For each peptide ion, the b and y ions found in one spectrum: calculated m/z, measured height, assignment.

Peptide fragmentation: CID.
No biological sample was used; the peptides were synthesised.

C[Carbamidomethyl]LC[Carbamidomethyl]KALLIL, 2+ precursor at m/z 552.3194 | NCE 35
245.186 : 94 <y2>
274.122 : 24 <b2>
317.146 : 1 <b5 2+>
335.747 : 3 <y6 2+>
358.270 : 19 <y3>
373.688 : 12 <b6 2+>
415.762 : 5 <y7 2+>
430.230 : 370 <b7 2+>
434.153 : 24 <b3>
471.354 : 14 <y4>
486.772 : 1000 <b8 2+>
562.248 : 37 <b4>
633.285 : 15 <b5>
670.486 : 17 <y6>
746.369 : 89 <b6>
830.517 : 66 <y7>
859.453 : 561 <b7>
943.601 : 1 <y8>
972.537 : 60 <b8>

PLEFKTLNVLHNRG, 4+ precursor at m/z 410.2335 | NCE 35
199.447 : 23 <y5 3+>
211.144 : 183 <b2>
232.140 : 10 <y2>
232.470 : 10 <y6 3+>
242.125 : 192 <y4 2+>
270.484 : 5 <y7 3+>
298.667 : 149 <y5 2+>
308.179 : 118 <b5 2+>
308.179 : 118 <y8 3+>
340.187 : 328 <b3>
341.861 : 251 <y9 3+>
346.183 : 278 <y3>
348.201 : 65 <y6 2+>
358.703 : 74 <b6 2+>
384.560 : 35 <y10 3+>
405.222 : 19 <y7 2+>
415.245 : 7 <b7 2+>
431.584 : 100 <b11 3+>
433.582 : 953 <y11 3+>
461.764 : 933 <y8 2+>
469.598 : 24 <b12 3+>
472.266 : 102 <b8 2+>
476.597 : 367 <y12 3+>
483.242 : 828 <y4>
487.255 : 199 <b4>
512.288 : 921 <y9 2+>
514.291 : 1000 <y13 3+>
521.632 : 149 <b13 3+>
521.800 : 149 <b9 2+>
576.336 : 132 <y10 2+>
578.342 : 46 <b10 2+>
596.326 : 204 <y5>
615.350 : 297 <b5>
646.872 : 1 <b11 2+>
649.870 : 131 <y11 2+>
695.395 : 37 <y6>
714.391 : 19 <y12 2+>
716.398 : 8 <b6>
809.438 : 20 <y7>
829.482 : 7 <b7>
922.522 : 1 <y8>
943.525 : 7 <b8>
1023.569 : 2 <y9>
1042.593 : 9 <b9>

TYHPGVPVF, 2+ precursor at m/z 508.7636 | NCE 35
166.086 : 291 <y1>
250.119 : 5 <b4 2+>
265.118 : 78 <b2>
265.155 : 78 <y2>
328.164 : 9 <b6 2+>
362.207 : 840 <y3>
376.690 : 127 <b7 2+>
376.708 : 127 <y7 2+>
402.177 : 98 <b3>
426.224 : 730 <b8 2+>
458.240 : 18 <y8 2+>
461.276 : 23 <y4>
518.297 : 10 <y5>
556.251 : 12 <b5>
615.350 : 82 <y6>
655.320 : 1000 <b6>
752.373 : 126 <b7>
752.409 : 126 <y7>
851.441 : 665 <b8>
915.472 : 5 <y8>

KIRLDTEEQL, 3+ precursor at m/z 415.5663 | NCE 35
132.102 : 74 <y1>
242.186 : 17 <b2>
256.189 : 3 <b4 2+>
260.160 : 14 <y2>
313.703 : 3 <b5 2+>
364.227 : 10 <b6 2+>
398.287 : 112 <b3>
428.748 : 55 <b7 2+>
493.269 : 287 <b8 2+>
502.256 : 41 <y8 2+>
511.371 : 3 <b4>
518.246 : 5 <y4>
557.299 : 1000 <b9 2+>
619.293 : 1 <y5>
626.398 : 2 <b5>
856.489 : 1 <b7>
985.531 : 1 <b8>

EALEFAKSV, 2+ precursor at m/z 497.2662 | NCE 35
201.087 : 92 <b2>
205.118 : 327 <y2>
314.171 : 82 <b3>
333.213 : 553 <y3>
340.684 : 13 <y6 2+>
395.211 : 3 <b7 2+>
397.226 : 196 <y7 2+>
404.250 : 668 <y4>
432.745 : 8 <y8 2+>
438.727 : 46 <b8 2+>
443.214 : 123 <b4>
551.319 : 1000 <y5>
590.282 : 66 <b5>
661.319 : 115 <b6>
680.361 : 421 <y6>
789.414 : 182 <b7>
793.445 : 178 <y7>
864.483 : 5 <y8>
876.446 : 121 <b8>

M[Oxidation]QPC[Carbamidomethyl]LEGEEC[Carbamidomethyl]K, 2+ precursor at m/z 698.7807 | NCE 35
276.101 : 154 <b2>
307.143 : 21 <y2>
311.629 : 1 <y5 2+>
373.154 : 5 <b3>
376.150 : 1 <y6 2+>
436.186 : 21 <y3>
533.185 : 11 <b4>
561.234 : 172 <y9 2+>
565.229 : 13 <y4>
622.250 : 118 <y5>
625.263 : 4 <y10 2+>
646.269 : 28 <b5>
751.293 : 70 <y6>
775.311 : 48 <b6>
832.333 : 7 <b7>
864.377 : 34 <y7>
961.375 : 30 <b8>
1024.407 : 16 <y8>
1090.418 : 24 <b9>
1121.460 : 1000 <y9>
1249.519 : 4 <y10>
1250.449 : 16 <b10>